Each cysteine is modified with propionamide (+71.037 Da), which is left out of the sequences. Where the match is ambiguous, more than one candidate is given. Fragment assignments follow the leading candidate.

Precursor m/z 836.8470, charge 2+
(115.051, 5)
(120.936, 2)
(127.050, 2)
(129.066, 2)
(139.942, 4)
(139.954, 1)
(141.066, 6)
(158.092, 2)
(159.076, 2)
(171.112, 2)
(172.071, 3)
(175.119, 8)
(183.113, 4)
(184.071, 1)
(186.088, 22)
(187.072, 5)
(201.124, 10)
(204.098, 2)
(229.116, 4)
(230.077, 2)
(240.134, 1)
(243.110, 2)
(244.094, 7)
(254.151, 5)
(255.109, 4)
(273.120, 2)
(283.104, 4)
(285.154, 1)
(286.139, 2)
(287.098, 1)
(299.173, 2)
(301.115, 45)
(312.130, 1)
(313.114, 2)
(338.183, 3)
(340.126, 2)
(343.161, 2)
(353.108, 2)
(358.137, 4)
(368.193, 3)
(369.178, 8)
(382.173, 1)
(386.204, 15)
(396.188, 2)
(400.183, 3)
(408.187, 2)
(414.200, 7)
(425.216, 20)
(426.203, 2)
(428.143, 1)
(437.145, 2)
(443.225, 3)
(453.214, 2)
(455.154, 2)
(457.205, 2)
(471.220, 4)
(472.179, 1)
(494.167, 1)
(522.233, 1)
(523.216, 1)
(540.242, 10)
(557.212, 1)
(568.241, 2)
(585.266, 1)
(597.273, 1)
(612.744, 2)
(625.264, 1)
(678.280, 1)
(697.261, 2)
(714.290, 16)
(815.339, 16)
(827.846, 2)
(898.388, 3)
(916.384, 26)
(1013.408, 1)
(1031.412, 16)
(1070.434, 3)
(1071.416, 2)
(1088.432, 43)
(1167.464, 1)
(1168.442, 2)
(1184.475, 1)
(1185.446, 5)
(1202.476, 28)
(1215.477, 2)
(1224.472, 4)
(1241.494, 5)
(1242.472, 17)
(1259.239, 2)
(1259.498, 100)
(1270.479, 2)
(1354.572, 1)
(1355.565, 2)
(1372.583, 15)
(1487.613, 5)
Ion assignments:
- 115.051: b2
- 129.066: int. GA
- 158.092: a3
- 159.076: int. AD-CO
- 171.112: int. LG
- 172.071: int. GN
- 175.119: y1
- 186.088: b3
- 187.072: int. AD
- 244.094: int. GAD
- 273.120: a4
- 283.104: b4-H2O
- 285.154: int. LGN
- 286.139: int. DLG
- 287.098: int. NGD
- 301.115: b4
- 338.183: y2
- 386.204: a5
- 396.188: b5-H2O
- 400.183: int. DLGN
- 408.187: y3-NH3
- 414.200: b5
- 425.216: y3
- 443.225: a6
- 453.214: b6-H2O
- 471.220: b6
- 522.233: y4-H2O
- 523.216: y4-NH3
- 540.242: y4
- 568.241: b7-NH3
- 585.266: b7
- 625.264: b8-NH3
- 678.280: y12-NH3++
- 697.261: y5-NH3
- 714.290: y5
- 815.339: y6
- 827.846: precursor-H2O++
- 916.384: y7
- 1013.408: y8-H2O
- 1031.412: y8
- 1071.416: y9-NH3
- 1088.432: y9
- 1184.475: y10-H2O
- 1185.446: y10-NH3
- 1202.476: y10
- 1241.494: y11-H2O
- 1242.472: y11-NH3
- 1259.498: y11
- 1354.572: y12-H2O
- 1355.565: y12-NH3
- 1372.583: y12
- 1487.613: y13
Interpretation: GGADLGNGDTTCDSYR
Match probability: 99%
PTMs: only the fixed ones; Calculated monoisotopic mass: 1671.6795 Da

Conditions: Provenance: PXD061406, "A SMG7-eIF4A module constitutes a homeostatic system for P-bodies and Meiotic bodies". organism=Arabidopsis thaliana. The proteins had been digested by trypsin. Note that the data were acquired on LTQ Orbitrap Elite with HCD fragmentation.